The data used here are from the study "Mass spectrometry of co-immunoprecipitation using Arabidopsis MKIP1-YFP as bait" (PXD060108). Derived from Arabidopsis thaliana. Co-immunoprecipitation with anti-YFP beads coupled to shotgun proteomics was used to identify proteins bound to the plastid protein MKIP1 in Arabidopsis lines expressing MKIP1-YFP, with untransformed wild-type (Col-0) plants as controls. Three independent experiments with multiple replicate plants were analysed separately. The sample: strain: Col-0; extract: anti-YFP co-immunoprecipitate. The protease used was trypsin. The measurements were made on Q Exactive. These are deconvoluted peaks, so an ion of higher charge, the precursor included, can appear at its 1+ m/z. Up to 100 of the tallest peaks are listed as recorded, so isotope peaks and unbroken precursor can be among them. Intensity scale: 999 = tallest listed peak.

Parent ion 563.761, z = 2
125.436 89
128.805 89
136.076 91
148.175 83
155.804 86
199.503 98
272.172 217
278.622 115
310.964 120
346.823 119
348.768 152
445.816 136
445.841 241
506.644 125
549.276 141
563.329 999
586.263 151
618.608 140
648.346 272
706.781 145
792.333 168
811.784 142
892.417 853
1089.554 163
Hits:
* AYDEVYNPR | confident, 99%
Formula: C50H71N13O17
Share of listed intensity explained: 32%
Backbone bonds with an ion: 4 of 8
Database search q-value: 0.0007
Observed mass: 1125.507 Da
Residues the ladder does not order: A1-Y2, D3-E4, Y6-N7, P8-R9
Labelled peaks: y2 272.172, y4 549.276, y5 648.346, y7 892.417, imm(Y) 136.076